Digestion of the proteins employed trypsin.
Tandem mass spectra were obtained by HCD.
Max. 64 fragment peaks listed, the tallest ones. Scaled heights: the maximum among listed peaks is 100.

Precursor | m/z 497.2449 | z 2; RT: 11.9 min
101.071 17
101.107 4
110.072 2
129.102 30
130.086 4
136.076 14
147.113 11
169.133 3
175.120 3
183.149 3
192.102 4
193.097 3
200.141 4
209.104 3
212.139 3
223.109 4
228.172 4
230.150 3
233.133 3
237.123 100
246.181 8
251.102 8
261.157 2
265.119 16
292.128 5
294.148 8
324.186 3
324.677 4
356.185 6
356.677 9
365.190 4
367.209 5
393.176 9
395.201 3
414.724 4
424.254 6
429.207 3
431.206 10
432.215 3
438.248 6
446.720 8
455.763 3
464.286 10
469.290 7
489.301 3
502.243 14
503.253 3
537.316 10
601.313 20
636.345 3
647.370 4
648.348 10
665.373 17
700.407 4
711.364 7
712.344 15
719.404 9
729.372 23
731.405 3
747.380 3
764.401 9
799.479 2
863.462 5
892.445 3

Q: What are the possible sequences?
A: {"TYQVAHM[Oxidation]K": "99%"}

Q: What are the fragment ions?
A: a_2+ 237.123; y_1-H2O+ 129.102; y_6+ 729.372; y_5+ 601.313; y_6-CH4SO+ 665.373; Imm-Q 101.071; b_2+ 265.119; y_6-NH3+ 712.344; y_4+ 502.243; Imm-Y 136.076; y_1+ 147.113; y_5-CH4SO+ 537.316; y_3+ 431.206; y_6-NH3++ 356.677; b_3+ 393.176; y_7++ 446.720; y_2+ 294.148; y_4-CH4SO+ 438.248; internal YQ 292.128; y_3-CH4SO+ 367.209; y_7-CH4SO++ 414.724; Imm-K 101.107; y_1-NH3+ 130.086; y_6++ 365.190; y_7+ 892.445; y_2-CH4SO+ 230.150; internal AH 209.104; Imm-H 110.072

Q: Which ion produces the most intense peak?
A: The peak at m/z 237.123 is a_2+: the first 2 residues (TY), charge 1+, minus CO.